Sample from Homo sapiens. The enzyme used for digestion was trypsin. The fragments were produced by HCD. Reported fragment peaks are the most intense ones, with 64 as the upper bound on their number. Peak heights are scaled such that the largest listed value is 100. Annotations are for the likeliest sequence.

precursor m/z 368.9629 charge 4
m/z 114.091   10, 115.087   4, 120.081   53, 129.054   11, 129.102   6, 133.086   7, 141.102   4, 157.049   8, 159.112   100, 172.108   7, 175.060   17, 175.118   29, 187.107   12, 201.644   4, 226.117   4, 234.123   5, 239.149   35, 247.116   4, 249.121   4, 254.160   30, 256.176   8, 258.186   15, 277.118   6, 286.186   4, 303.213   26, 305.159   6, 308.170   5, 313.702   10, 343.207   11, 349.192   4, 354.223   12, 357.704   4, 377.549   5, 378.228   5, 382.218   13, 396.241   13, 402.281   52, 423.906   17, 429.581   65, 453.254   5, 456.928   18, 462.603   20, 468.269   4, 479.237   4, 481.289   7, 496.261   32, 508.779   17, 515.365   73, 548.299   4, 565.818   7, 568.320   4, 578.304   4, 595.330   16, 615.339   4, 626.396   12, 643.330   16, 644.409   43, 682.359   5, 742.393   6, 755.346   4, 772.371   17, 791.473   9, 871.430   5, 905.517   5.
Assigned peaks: 175.118 (y1+) | 303.213 (y2+) | 402.281 (y3+) | 201.644 (y3++) | 515.365 (y4+) | 258.186 (y4++) | 644.409 (y5+) | 791.473 (y6+) | 396.241 (y6++) | 905.517 (y7+) | 565.818 (y9++) | 377.549 (y9+++) | 429.581 (y10+++) | 462.603 (y11+++) | 187.107 (b2+) | 343.207 (b3+) | 172.108 (b3++) | 568.320 (b5+) | 682.359 (b6+) | 286.186 (y2-NH3+) | 626.396 (y5-H2O+) | 313.702 (y5-H2O++) | 508.779 (y8-NH3++) | 159.112 (a2+) | 226.117 (int(PQ)) | 249.121 (int(FE-CO)) | 254.160 (int(RP)) | 256.176 (int(VR)) | 277.118 (int(FE)) | 382.218 (int(RPQ)) | 481.289 (int(VRPQ)) | 496.261 (int(RPQN)) | 120.081 (F immonium)
Sequence: SVRPQNFELVKR [99%]
Formula: C65H109N21O18
Monoisotopic mass: 1471.8259 Da
Error: -2.3 ppm
Explained intensity: 72%
Cleavages seen: 10 of 11
From protein: Matrilin-4 (MATN4, O95460)
Residues: 396-407
Measured neutral mass: 1471.822 Da